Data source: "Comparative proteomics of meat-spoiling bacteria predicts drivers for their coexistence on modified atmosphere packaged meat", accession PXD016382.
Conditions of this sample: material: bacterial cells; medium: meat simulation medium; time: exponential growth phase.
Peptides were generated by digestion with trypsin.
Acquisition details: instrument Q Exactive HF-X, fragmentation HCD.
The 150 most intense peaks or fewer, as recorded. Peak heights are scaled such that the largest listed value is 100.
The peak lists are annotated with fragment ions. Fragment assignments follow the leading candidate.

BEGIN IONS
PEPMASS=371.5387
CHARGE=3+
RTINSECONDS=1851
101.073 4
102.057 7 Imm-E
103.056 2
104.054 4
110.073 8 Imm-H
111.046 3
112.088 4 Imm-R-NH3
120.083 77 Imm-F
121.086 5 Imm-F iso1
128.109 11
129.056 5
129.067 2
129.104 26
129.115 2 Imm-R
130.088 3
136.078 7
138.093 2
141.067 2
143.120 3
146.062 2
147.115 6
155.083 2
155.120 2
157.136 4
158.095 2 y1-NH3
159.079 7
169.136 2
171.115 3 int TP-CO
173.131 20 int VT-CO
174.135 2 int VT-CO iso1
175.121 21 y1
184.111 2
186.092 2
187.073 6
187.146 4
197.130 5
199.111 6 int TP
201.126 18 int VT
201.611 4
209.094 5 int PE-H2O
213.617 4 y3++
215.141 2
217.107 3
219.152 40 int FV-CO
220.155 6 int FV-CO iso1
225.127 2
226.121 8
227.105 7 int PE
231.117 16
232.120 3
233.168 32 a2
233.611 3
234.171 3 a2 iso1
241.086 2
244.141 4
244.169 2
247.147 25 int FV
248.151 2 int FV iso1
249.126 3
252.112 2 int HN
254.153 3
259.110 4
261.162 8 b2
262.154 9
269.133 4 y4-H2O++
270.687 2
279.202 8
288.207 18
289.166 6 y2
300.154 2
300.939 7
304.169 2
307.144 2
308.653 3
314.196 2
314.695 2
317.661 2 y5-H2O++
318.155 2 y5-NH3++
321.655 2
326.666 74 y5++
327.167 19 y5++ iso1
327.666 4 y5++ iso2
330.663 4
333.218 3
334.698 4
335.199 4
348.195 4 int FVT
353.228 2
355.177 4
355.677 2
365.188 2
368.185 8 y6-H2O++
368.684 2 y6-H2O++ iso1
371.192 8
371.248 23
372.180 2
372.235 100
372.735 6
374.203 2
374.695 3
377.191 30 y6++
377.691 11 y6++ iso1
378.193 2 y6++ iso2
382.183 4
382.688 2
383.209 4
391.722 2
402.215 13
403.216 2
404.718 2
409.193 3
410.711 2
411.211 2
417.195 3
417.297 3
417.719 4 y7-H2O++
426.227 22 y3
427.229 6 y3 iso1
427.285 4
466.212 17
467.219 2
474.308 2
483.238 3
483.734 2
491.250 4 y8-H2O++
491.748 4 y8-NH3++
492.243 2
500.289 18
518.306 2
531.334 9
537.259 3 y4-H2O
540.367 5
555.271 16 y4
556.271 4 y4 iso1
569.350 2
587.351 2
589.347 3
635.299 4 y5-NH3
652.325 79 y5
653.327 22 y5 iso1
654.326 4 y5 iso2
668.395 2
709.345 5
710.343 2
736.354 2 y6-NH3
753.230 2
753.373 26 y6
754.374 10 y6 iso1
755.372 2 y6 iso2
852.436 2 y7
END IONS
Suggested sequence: IFVTPEHNR
Certainty: confident, 99%
Modified residues: none
Calculated monoisotopic mass: 1111.5774 Da
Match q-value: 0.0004
Observed mass: 1111.594 Da
Cleavage: one end was not made by the enzyme